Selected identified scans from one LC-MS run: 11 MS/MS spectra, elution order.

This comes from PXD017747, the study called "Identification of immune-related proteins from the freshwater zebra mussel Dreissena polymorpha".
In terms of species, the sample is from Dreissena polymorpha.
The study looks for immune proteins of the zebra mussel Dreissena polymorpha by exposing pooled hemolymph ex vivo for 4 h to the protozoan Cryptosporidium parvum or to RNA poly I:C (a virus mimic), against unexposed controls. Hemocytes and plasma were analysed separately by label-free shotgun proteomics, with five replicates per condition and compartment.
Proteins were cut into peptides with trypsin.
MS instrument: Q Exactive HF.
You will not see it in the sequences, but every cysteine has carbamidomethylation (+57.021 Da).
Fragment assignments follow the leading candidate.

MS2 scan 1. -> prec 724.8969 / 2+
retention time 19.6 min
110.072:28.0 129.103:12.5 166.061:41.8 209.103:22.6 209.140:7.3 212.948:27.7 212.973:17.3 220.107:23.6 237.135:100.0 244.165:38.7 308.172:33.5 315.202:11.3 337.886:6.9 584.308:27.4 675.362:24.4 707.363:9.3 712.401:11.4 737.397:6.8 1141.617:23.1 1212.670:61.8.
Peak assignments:
imm H 110.072
y1-H2O+ 129.103
int. HA 209.103
a2+ 209.140
b2+ 237.135
y2+ 244.165
b3+ 308.172
y3+ 315.202
y6+ 584.308
y13++ 675.362
y7+ 712.401
b7+ 737.397
y11+ 1141.617
y12+ 1212.670
Suggested sequence: VHASTQLKGPDAPK (99%)
Modified residues: none
Formula: C63H105N19O20
Protein match: 6-phosphogluconate dehydrogenase, decarboxylating (DPMN_119591, A0A9D4GMA0)

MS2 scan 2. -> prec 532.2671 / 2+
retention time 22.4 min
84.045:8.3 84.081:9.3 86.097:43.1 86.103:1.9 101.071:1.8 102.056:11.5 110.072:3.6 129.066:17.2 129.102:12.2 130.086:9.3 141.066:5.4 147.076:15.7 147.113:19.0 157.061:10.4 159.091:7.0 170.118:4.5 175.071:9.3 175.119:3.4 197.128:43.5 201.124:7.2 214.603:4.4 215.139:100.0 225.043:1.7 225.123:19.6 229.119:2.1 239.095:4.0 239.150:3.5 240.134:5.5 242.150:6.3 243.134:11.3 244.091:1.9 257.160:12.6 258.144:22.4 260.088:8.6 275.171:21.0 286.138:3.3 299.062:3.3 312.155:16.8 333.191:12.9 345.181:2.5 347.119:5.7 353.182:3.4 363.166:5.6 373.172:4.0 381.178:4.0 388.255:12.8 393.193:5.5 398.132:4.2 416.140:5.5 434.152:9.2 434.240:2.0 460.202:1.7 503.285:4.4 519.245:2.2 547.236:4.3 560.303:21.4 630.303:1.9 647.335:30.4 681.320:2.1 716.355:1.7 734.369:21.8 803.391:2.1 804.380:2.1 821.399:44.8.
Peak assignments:
imm E-H2O 84.045
imm K-NH3 84.081
imm L/I 86.097
imm Q 101.071
a1+ 102.056
y1-H2O+ 129.102
y1-NH3+ 130.086
int. SS-CO 147.076
y1+ 147.113
int. SS-H2O 157.061
int. SS 175.071
int. LS 201.124
a2+ 215.139
b2-H2O+ 225.123
int. DI 229.119
int. IQ 242.150
b2+ 243.134
y2-H2O+ 257.160
y2-NH3+ 258.144
int. SGD 260.088
y2+ 275.171
int. GDI 286.138
b3-H2O+ 312.155
int. SSGD 347.119
int. SGDI 373.172
y3+ 388.255
y4+ 503.285
y5+ 560.303
y6-NH3+ 630.303
y6+ 647.335
y7-H2O+ 716.355
y7+ 734.369
y8-H2O+ 803.391
y8-NH3+ 804.380
y8+ 821.399
Suggested sequence: ELSSSGDIQK (99%)
Modified residues: none
Formula: C43H74N12O19
Protein match: Uncharacterized protein (DPMN_108189, A0A9D4QKP6)

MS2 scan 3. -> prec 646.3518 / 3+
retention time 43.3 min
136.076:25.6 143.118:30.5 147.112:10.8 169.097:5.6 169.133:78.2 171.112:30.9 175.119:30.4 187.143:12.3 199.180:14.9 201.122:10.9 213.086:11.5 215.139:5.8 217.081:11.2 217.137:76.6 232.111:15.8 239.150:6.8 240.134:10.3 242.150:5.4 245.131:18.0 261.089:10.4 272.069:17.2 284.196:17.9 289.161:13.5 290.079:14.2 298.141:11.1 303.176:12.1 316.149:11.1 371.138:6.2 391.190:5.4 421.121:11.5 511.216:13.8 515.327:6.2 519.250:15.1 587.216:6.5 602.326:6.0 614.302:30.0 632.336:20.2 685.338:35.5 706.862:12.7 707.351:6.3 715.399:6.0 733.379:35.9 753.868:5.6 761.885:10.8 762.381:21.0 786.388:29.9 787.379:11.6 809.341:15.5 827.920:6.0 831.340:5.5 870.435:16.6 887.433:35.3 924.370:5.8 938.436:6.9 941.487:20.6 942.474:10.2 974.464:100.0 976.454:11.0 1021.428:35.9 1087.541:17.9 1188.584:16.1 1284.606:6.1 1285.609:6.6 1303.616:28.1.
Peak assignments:
a2+ 143.118
b2+ 171.112
y1+ 175.119
b3+ 284.196
y2+ 289.161
y4+ 519.250
y5+ 632.336
y12++ 706.862
y6+ 733.379
y13-H2O++ 761.885
y13-NH3++ 762.381
y7+ 870.435
y8+ 941.487
y11+ 1284.606
y11+ 13C 1285.609
Suggested sequence: AVIIQKDEVAHTLTENR (99%)
Modified residues: none
Formula: C83H141N25O28
Protein match: non-specific serine/threonine protein kinase (DPMN_097458, A0A9D4LBT6)
Probable second peptide in the scan: IMECVDTISTTASSHQR (3+), giving b2+ 245.131, y2+ 303.176, y5+ 614.302, y6+ 685.338, y7+ 786.388, y8+ 887.433, y9+ 974.464, y10+ 1087.541, y12+ 1303.616

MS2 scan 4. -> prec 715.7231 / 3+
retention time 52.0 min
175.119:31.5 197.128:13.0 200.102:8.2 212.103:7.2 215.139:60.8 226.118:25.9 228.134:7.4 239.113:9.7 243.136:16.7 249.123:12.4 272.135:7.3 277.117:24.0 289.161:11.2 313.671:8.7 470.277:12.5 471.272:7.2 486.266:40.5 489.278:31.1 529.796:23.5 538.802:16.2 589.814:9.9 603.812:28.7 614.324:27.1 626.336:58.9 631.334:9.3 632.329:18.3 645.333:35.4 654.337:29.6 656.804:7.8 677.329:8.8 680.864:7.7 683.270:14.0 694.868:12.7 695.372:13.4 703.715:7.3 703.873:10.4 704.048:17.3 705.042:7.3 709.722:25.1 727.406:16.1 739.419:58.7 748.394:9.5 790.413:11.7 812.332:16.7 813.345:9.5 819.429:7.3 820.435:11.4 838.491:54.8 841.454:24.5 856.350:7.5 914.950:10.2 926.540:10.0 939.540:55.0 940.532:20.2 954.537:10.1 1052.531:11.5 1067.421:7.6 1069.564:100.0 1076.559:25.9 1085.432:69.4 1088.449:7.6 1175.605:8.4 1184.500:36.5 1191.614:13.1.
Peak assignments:
y1+ 175.119
int. LT-H2O 197.128
int. LT 215.139
int. LN 228.134
int. HT 239.113
y2-NH3+ 272.135
y2+ 289.161
y5++ 313.671
y8++ 470.277
y4-H2O+ 471.272
b4+ 486.266
y4+ 489.278
y9-H2O++ 529.796
y9++ 538.802
b10++ 603.812
b5+ 614.324
y5+ 626.336
b11-H2O++ 645.333
b11++ 654.337
b12-H2O++ 694.868
b12-H2O++ 13C 695.372
b12++ 703.873
precursor-H2O+++ 709.722
b6+ 727.406
y6+ 739.419
b14-NH3++ 820.435
y7+ 838.491
b7+ 841.454
a8+ 926.540
y8+ 939.540
b8+ 954.537
b9-NH3+ 1052.531
b9+ 1069.564
y10+ 1191.614
Suggested sequence: RLTDQLNLDHTVIHSINR (99%)
Modified residues: none
Formula: C91H153N31O29
Protein match: Aminopeptidase (DPMN_193970, A0A9D3Y1E4)

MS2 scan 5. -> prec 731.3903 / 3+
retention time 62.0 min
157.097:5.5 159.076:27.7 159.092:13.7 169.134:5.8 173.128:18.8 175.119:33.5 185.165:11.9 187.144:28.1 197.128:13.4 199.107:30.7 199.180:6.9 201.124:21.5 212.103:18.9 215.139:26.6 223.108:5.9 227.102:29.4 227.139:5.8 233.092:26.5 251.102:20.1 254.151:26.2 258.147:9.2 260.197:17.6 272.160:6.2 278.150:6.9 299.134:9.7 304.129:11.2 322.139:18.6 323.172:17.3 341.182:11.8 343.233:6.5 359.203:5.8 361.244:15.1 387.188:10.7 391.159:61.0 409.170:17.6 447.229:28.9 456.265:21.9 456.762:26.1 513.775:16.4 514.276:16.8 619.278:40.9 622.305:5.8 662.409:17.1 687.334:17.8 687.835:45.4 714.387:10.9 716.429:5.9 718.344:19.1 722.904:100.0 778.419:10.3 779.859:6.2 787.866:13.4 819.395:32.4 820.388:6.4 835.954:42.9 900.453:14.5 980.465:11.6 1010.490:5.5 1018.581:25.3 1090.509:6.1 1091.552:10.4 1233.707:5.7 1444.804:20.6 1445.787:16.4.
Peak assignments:
b2+ 159.076
y2+ 260.197
int. PNS 299.134
b3-H2O+ 304.129
b3+ 322.139
y3-H2O+ 343.233
y3+ 361.244
b4-H2O+ 391.159
b4+ 409.170
y6+ 662.409
y13-NH3++ 714.387
y13++ 722.904
y14-H2O++ 778.419
y15++ 835.954
y9+ 1018.581
y11+ 1233.707
y13+ 1444.804
Suggested sequence: SAYSIPEPNSKDQISTLTLK (99%)
Modified residues: none
Formula: C96H158N24O34
Protein match: Calx-beta domain-containing protein (DPMN_033043, A0A9D4M330)

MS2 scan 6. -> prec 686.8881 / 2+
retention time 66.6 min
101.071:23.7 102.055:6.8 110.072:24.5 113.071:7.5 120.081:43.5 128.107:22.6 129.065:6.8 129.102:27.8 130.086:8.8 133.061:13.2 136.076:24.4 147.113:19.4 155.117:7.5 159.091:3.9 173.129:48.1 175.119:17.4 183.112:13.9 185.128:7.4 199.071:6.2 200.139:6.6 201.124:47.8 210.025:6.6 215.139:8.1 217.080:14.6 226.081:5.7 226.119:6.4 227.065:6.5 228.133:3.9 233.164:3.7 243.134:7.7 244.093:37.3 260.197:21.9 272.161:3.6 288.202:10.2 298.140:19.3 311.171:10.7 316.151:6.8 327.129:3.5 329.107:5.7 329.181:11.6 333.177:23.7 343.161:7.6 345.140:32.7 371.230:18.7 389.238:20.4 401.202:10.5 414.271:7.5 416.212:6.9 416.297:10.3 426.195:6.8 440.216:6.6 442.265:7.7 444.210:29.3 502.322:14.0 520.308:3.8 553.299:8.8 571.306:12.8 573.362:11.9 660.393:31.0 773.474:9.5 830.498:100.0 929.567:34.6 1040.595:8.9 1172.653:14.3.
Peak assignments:
imm Q 101.071
imm E 102.055
y1-H2O+ 129.102
y1-NH3+ 130.086
y1+ 147.113
a2+ 173.129
b2-H2O+ 183.112
int. AI 185.128
int. TD-H2O 199.071
int. QV-CO 200.139
b2+ 201.124
int. IE-CO 215.139
int. TD 217.080
int. QV 228.133
int. IE 243.134
int. DQ 244.093
y2+ 260.197
int. LSA 272.161
b3-H2O+ 298.140
b3+ 316.151
int. TDQ-H2O 327.129
int. GLSA 329.181
int. DQV 343.161
int. TDQ 345.140
y3-H2O+ 371.230
y3+ 389.238
int. SAIE 401.202
a4+ 416.212
b4-H2O+ 426.195
b4+ 444.210
y4+ 502.322
y10-H2O++ 520.308
y5+ 573.362
y6+ 660.393
y7+ 773.474
y8+ 830.498
y9+ 929.567
y10-NH3+ 1040.595
y11+ 1172.653
Suggested sequence: VTDQVGLSAIELK (99%)
Modified residues: none
Formula: C60H105N15O21
Protein match: Uncharacterized protein (DPMN_181446, A0A9D4I3Q6)

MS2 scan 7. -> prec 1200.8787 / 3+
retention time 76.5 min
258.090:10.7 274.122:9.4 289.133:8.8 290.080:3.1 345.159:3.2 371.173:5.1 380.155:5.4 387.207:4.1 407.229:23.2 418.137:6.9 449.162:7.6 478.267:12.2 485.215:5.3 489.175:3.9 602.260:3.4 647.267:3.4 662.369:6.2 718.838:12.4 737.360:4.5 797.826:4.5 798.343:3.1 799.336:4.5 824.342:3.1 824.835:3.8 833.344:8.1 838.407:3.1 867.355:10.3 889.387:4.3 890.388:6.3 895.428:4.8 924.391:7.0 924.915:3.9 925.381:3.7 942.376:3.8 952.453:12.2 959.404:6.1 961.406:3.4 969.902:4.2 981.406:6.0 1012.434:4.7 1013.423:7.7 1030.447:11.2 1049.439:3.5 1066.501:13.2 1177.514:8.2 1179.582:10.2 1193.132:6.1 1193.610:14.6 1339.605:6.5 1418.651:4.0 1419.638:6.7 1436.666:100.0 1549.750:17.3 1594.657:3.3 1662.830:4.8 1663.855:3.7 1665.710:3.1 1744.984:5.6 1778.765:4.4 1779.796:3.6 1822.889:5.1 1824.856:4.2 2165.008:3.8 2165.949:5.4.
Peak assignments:
int. CP 258.090
int. LC 274.122
b2+ 289.133
int. CE 290.080
int. ALC 345.159
int. LPC 371.173
int. LCI 387.207
y3+ 407.229
int. CEQ 418.137
b3+ 449.162
y4+ 478.267
int. PCLN 485.215
int. CEQA 489.175
b5+ 647.267
y13++ 718.838
y6+ 737.360
b14++ 797.826
b15-H2O++ 824.342
b15-NH3++ 824.835
b15++ 833.344
y7+ 838.407
b7+ 867.355
y8+ 895.428
y9+ 952.453
b17++ 969.902
b9+ 981.406
y10+ 1066.501
b11+ 1177.514
y11+ 1179.582
y12+ 1339.605
y13-H2O+ 1418.651
y13-NH3+ 1419.638
y13+ 1436.666
y14+ 1549.750
b14+ 1594.657
y15+ 1662.830
b16+ 1778.765
y16+ 1822.889
Suggested sequence: CKCPTGYGGPVCEQALCILPCLNGGTCVAPYK (99%)
Modified residues: only the fixed ones
Formula: C152H242N42O47S6
Protein match: Sushi, von Willebrand factor type A, EGF and pentraxin domain-containing protein 1 (DPMN_082738, A0A9D3Y9T2)

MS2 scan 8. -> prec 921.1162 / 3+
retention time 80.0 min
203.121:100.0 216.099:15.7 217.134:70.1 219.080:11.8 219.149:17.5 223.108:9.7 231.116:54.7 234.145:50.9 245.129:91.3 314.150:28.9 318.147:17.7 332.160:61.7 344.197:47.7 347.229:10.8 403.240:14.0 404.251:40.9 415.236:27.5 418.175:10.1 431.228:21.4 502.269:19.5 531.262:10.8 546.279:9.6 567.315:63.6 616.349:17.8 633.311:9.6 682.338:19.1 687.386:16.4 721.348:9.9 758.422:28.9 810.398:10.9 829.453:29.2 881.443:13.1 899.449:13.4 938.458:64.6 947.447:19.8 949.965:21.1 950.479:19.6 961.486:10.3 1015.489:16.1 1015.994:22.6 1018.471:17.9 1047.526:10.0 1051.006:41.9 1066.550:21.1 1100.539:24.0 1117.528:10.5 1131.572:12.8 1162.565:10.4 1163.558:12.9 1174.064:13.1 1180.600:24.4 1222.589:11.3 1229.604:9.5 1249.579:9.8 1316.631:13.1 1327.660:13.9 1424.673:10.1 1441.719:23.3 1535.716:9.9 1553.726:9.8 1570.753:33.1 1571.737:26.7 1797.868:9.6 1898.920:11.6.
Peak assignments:
a2+ 203.121
int. TN 216.099
int. PF-CO 217.134
int. MS 219.080
b2+ 231.116
y2+ 234.145
int. PF 245.129
int. SPF-H2O 314.150
b3+ 318.147
int. SPF 332.160
int. PFV 344.197
y3+ 347.229
y4+ 404.251
int. PFVA 415.236
int. AMTN 418.175
int. SPFV 431.228
int. PFVAM 546.279
y5+ 567.315
y6+ 682.338
y13++ 721.348
y7+ 810.398
y8+ 881.443
y16++ 899.449
y9+ 938.458
y17++ 949.965
y18++ 1015.489
y18++ 13C 1015.994
y19++ 1051.006
y10+ 1066.550
y20++ 1100.539
y11-NH3+ 1163.558
y21++ 1174.064
y11+ 1180.600
y22++ 1222.589
y12+ 1327.660
y13-NH3+ 1424.673
y13+ 1441.719
y14-NH3+ 1553.726
y14+ 1570.753
y16+ 1797.868
y17+ 1898.920
Suggested sequence: VMSPFVAMTNIENFNKGAQDYGLSK (99%)
Modified residues: none
Formula: C122H189N31O38S2
Protein match: Calponin-homology (CH) domain-containing protein (DPMN_010357, A0A9D4S1G5)

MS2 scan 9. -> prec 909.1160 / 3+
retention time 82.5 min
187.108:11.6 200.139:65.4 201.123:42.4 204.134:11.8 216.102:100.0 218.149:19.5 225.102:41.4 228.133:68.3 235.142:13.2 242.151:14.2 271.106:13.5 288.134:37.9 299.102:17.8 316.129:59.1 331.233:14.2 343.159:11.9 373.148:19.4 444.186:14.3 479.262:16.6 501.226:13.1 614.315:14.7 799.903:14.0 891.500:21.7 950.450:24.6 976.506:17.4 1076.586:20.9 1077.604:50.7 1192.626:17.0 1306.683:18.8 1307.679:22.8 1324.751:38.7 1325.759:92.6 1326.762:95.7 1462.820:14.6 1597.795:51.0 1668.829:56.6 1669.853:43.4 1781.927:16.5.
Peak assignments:
y2-H2O+ 200.139
y2-NH3+ 201.123
y2+ 218.149
int. LAG 242.151
a2+ 288.134
b2+ 316.129
y3+ 331.233
int. DVQ 343.159
b3+ 373.148
b4+ 444.186
y9+ 1077.604
y10+ 1192.626
y11+ 1306.683
y11+ 13C 1307.679
y14+ 1597.795
y15+ 1668.829
y16+ 1781.927
Suggested sequence: WEGAASDVQLAGSFNDWGDKFLLAK (90%)
Modified residues: none
Formula: C125H181N31O38
Protein match: 5'-AMP-activated protein kinase subunit beta-1 (DPMN_093875, A0A9D4L4X5)

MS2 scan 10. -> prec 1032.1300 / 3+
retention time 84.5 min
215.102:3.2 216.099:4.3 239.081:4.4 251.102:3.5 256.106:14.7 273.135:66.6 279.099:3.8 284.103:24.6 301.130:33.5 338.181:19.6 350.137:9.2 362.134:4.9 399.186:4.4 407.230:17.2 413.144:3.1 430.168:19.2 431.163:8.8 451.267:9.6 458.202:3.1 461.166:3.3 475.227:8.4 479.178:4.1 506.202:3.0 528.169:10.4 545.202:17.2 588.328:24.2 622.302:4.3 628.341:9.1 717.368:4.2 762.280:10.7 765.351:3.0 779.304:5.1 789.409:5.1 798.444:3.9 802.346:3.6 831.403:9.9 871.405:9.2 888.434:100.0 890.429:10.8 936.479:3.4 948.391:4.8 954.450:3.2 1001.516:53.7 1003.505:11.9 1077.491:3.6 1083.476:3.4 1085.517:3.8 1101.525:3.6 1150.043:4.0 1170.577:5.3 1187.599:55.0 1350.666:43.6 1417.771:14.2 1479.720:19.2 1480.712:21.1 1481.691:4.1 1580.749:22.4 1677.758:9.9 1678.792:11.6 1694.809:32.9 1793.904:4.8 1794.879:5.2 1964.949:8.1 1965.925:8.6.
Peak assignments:
int. NT 216.099
int. DY-CO 251.102
a2+ 273.135
int. DY 279.099
b2-NH3+ 284.103
b2+ 301.130
y2+ 338.181
int. DYA 350.137
b3-NH3+ 413.144
b3+ 430.168
y3+ 451.267
int. EDYA 479.178
b4-NH3+ 528.169
b4+ 545.202
y4+ 588.328
y5+ 717.368
b6-NH3+ 762.280
b6+ 779.304
y6+ 831.403
y7-NH3+ 871.405
y7+ 888.434
y15++ 954.450
y8+ 1001.516
y19-NH3++ 1150.043
y9-NH3+ 1170.577
y9+ 1187.599
y10+ 1350.666
y11+ 1479.720
y11+ 13C 1480.712
y24-H2O++ 1481.691
y12+ 1580.749
y13-NH3+ 1677.758
y13+ 1694.809
y16+ 1964.949
Suggested sequence: NWEDYAFGFGNVNTEYWIGNEHLYR (99%)
Modified residues: none
Formula: C144H188N36O42
Protein match: Fibrinogen C-terminal domain-containing protein (DPMN_007927, A0A9D4MU65)

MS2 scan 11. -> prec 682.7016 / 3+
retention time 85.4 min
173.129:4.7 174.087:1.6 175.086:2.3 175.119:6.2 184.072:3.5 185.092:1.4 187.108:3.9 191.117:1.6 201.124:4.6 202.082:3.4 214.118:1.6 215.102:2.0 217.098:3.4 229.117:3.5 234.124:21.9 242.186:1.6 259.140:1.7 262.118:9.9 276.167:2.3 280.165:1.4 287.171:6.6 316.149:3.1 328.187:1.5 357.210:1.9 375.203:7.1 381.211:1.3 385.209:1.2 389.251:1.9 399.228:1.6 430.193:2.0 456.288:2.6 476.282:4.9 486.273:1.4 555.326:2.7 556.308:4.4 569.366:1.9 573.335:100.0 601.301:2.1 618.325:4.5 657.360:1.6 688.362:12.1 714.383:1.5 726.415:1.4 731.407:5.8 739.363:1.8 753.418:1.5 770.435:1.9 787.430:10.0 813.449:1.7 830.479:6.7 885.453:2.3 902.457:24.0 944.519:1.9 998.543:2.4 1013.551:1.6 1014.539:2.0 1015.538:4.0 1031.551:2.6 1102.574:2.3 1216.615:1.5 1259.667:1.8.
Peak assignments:
int. SL-CO 173.129
int. NS-CO 174.087
y1+ 175.119
int. NS-H2O 184.072
int. PS 185.092
int. DV-CO 187.108
int. SL 201.124
int. NS 202.082
int. VN 214.118
int. DV 215.102
int. DL 229.117
a2+ 234.124
int. LK 242.186
y2-NH3+ 259.140
b2+ 262.118
y2+ 276.167
y5++ 287.171
int. SLD 316.149
int. DLV 328.187
int. LKD 357.210
b3+ 375.203
y3+ 389.251
int. NSLD 430.193
y4+ 476.282
b4-NH3+ 486.273
y5-H2O+ 555.326
y5-NH3+ 556.308
y5+ 573.335
b5-NH3+ 601.301
b5+ 618.325
y6+ 688.362
b6-NH3+ 714.383
b6+ 731.407
y7+ 787.430
b7-NH3+ 813.449
b7+ 830.479
y8+ 902.457
b8+ 944.519
y9+ 1015.538
b9+ 1031.551
y10+ 1102.574
y11+ 1216.615
b11+ 1259.667
Suggested sequence: NFLKDLVNSLDVDPSLTR (99%)
Modified residues: none
Formula: C90H148N24O30
Protein match: Uncharacterized protein (DPMN_103554, A0A9D4K0X2)